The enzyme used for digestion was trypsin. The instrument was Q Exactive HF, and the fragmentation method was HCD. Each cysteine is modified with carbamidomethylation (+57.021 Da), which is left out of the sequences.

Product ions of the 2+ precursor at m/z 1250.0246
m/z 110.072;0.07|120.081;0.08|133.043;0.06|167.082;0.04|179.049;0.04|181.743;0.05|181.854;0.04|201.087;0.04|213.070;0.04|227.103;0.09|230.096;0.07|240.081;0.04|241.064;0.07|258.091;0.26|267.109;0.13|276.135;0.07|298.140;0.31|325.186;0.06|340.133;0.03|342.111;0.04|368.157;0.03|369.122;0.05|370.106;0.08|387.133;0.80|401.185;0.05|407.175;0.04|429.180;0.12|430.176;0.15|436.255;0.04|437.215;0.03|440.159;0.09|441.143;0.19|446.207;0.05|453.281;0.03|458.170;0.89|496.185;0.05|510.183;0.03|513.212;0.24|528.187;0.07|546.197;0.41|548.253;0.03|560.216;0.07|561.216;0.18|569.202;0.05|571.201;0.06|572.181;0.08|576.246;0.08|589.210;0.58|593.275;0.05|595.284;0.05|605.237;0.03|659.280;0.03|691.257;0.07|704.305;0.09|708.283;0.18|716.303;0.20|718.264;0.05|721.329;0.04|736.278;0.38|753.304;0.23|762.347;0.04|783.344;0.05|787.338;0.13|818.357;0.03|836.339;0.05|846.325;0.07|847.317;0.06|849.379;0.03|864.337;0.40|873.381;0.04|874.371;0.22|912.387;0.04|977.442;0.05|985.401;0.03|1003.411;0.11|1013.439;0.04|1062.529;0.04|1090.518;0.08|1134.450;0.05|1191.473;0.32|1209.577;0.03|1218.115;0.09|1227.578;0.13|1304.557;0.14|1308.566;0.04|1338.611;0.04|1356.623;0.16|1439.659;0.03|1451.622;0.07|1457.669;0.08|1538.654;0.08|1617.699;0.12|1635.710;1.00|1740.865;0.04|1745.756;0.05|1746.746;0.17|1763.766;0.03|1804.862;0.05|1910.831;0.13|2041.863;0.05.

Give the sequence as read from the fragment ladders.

Given a precursor m/z of 1250.0246 and a charge of 2+, the neutral mass equals 2498.035 Da.

y ladder as read from the C-terminus, with water plus a proton (19.018) as the base:
y1 179.049: +160.031 = C(+57.02)
y ion 546.197: +367.148 = an unresolved gap
y ion 659.280: +113.083 = L/I
y ion 716.303: +57.023 = G
y ion 787.338: +71.035 = A
y ion 874.371: +87.033 = S
y ion 1003.411: +129.040 = E
y ion 1134.450: +131.039 = M
y ion 1191.473: +57.023 = G
y ion 1304.557: +113.084 = L/I
y ion 1451.622: +147.065 = F
y ion 1538.654: +87.032 = S
y ion 1635.710: +97.056 = P
y ion 1763.766: +128.056 = Q
y ion 1910.831: +147.065 = F
y ion 2041.863: +131.032 = M
Step from the last y ion to MH+: 457.18 = an unresolved gap

b ions: N-terminus first, starting mass one proton (1.007):
b2 258.091: +257.084 = perhaps C(+57.02) + P, or E + Q (order unknown)
b3 387.133: +129.042 = E
b4 458.170: +71.037 = A
b5 589.210: +131.040 = M
b6 736.278: +147.068 = F
b7 864.337: +128.059 = Q
b ion 1308.566: +444.229 = an unresolved gap

What the steps support is <gap 257.084>EAMFQPSFLGMESAGL<gap 367.148>C; they leave the rest open. L = Leu or Ile.

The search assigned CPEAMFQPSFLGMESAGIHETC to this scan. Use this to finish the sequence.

257.084: C[+57.0215]P, 257.083 by calculation
367.148: HET, 367.149 by calculation
The whole peptide comes to 2498.037 Da, against 2498.035 measured.

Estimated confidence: very high, 99%
Peak identities: 179.049 -> y_1 | 546.197 -> y_4 | 659.280 -> y_5 | 716.303 -> y_6 | 787.338 -> y_7 | 874.371 -> y_8 | 1003.411 -> y_9 | 1134.450 -> y_10 | 1191.473 -> y_11 | 1304.557 -> y_12 | 1451.622 -> y_13 | 1538.654 -> y_14 | 1635.710 -> y_15 | 818.357 -> y_15^2 | 1763.766 -> y_16 | 1910.831 -> y_17 | 2041.863 -> y_18 | 258.091 -> b_2 | 387.133 -> b_3 | 458.170 -> b_4 | 589.210 -> b_5 | 736.278 -> b_6 | 864.337 -> b_7 | 1308.566 -> b_11 | 528.187 -> y_4-18 | 985.401 -> y_9-18 | 1617.699 -> y_15-18 | 1745.756 -> y_16-18 | 1746.746 -> y_16-17 | 873.381 -> y_16-18^2 | 240.081 -> b_2-18 | 369.122 -> b_3-18 | 440.159 -> b_4-18 | 571.201 -> b_5-18 | 718.264 -> b_6-18 | 846.325 -> b_7-18 | 847.317 -> b_7-17 | 133.043 -> a_1 | 230.096 -> a_2 | 430.176 -> a_4 | 561.216 -> a_5 | 708.283 -> a_6 | 836.339 -> a_7 | 201.087 -> int EA | 227.103 -> int PE | 267.109 -> int HE | 276.135 -> int FQ | 298.140 -> int PEA | 368.157 -> int HET | 407.175 -> int MFQ | 429.180 -> int PEAM | 437.215 -> int GIHE | 576.246 -> int PEAMF | 704.305 -> int PEAMFQ | 110.072 -> imm H | 120.081 -> imm F